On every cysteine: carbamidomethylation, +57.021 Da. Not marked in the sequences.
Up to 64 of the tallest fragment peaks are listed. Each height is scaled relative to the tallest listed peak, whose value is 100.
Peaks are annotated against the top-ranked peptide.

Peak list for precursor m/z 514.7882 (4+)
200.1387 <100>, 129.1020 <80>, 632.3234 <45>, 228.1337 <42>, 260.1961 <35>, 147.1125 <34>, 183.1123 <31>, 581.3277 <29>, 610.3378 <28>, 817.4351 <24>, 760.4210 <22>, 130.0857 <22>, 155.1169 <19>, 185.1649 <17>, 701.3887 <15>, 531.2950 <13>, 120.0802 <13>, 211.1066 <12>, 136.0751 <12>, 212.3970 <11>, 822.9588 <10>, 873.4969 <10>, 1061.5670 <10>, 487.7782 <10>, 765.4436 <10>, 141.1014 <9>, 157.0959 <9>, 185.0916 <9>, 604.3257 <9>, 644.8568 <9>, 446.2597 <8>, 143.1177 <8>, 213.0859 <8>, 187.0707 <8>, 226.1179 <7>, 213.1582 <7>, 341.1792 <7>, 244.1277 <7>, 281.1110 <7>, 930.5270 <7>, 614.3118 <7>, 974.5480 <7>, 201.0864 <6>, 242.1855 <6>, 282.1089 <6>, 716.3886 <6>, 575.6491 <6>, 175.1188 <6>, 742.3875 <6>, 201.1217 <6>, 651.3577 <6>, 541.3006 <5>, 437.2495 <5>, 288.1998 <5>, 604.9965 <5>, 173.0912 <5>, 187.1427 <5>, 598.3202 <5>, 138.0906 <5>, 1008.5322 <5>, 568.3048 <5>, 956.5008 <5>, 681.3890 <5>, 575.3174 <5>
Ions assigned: 147.11 (y1), 260.20 (y2), 446.26 (y4), 632.32 (y6), 760.42 (y7), 873.50 (y8), 437.25 (y8^2), 974.55 (y9), 487.78 (y9^2), 531.30 (y10^2), 644.86 (y12^2), 765.44 (y14^2), 822.96 (y15^2), 581.33 (y16^3), 610.34 (y17^3), 228.13 (b2), 129.10 (y1-H2O), 130.09 (y1-NH3), 242.19 (y2-H2O), 614.31 (y6-H2O), 211.11 (b2-NH3), 200.14 (a2), 157.10 (SP-CO internal), 183.11 (LS-H2O internal), 185.09 (SP internal), 187.07 (GE internal), 201.12 (LS internal), 213.09 (PD internal), 244.13 (DK internal), 341.18 (PDK internal), 568.30 (PDKIN internal), 681.39 (PDKINL internal)
Call: NLSPDKINLSTLKGEGELK [very high]
Modifications: none; Theoretical neutral mass: 2055.1212 Da; Precursor mass error: +1.2 ppm; Bond coverage: 13 of 18; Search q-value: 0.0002; Precursor neutral mass: 2055.124 Da

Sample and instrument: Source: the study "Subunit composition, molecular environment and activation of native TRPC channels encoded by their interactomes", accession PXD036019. Species in the dataset: Mus musculus and Rattus norvegicus. The sample: material: brain plasma membrane-enriched fraction; genotype: TRPC1 knockout; treatment: affinity purification with anti-TRPC1 antibodies (1A+1B); extract: solubilised in ComplexioLyte CL-91. Proteolytic enzyme: trypsin.